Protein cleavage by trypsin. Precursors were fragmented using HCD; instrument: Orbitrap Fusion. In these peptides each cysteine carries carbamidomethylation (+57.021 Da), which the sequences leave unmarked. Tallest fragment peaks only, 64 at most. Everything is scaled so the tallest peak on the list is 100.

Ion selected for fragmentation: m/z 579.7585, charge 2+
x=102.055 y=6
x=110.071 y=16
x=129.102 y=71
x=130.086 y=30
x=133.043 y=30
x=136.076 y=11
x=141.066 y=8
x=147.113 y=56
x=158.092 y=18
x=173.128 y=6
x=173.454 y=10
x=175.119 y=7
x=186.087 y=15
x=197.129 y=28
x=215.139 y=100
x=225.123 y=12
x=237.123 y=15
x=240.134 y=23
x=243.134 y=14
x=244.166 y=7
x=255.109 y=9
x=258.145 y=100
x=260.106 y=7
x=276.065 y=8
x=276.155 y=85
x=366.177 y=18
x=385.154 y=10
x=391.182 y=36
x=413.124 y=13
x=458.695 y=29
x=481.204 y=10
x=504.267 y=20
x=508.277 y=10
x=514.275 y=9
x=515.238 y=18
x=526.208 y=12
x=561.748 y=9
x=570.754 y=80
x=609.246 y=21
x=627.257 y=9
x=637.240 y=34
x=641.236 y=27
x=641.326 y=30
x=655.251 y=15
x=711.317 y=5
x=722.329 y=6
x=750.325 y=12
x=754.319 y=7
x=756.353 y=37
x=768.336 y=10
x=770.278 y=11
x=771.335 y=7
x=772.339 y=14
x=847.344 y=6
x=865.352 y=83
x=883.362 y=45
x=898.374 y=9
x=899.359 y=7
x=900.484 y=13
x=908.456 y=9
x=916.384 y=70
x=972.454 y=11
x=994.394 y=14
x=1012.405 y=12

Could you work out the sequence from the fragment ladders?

Neutral precursor mass: 1157.502 Da, from m/z 579.7585 at charge 2+.

y series, C-terminal end first, starting from the mass of water plus a proton (19.018):
y1 147.113: +128.095 = K
y2 276.155: +129.042 = E
y3 391.182: +115.027 = D
y4 504.267: +113.085 = L/I
y5 641.326: +137.059 = H
y6 756.353: +115.027 = D
y7 916.384: +160.031 = C(+57.02)
Last y ion to whole peptide (MH+): 242.13 = tentatively E + L/I, or K + N, order unknown

b series, N-terminal end first, starting from the mass of a proton (1.007):
b2 243.134: +242.127 = tentatively E + L/I, or K + N, order unknown
b? 655.251: +412.117 = a gap of unknown composition
b? 768.336: +113.085 = L/I
b? 883.362: +115.026 = D
b? 1012.405: +129.043 = E
Delta (MH+ - H2O - last b): 128.09 = K

Partial sequence: <gap 242.127>CDHLDEK. Read L as L or I.

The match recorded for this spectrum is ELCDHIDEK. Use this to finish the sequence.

Gap 242.127 -> EL (242.127)
Its calculated mass is 1157.502 Da, and the precursor gives 1157.502.

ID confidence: almost certain, 99%
Peak identities:
102.055	a1
110.071	imm H
129.102	y1-H2O
130.086	y1-NH3
133.043	imm C(cam)
147.113	y1
215.139	a2
225.123	b2-H2O
243.134	b2
258.145	y2-H2O
276.065	CD internal
276.155	y2
366.177	DHI internal
385.154	b3-H2O
391.182	y3
413.124	CDH internal
458.695	y7++
481.204	DHID internal
504.267	y4
515.238	y8++
526.208	LCDH internal
570.754	parent-H2O++
627.257	a5
637.240	b5-H2O
641.326	y5
655.251	b5
750.325	b6-H2O
756.353	y6
768.336	b6
865.352	b7-H2O
883.362	b7
898.374	y7-H2O
899.359	y7-NH3
916.384	y7
994.394	b8-H2O
1012.405	b8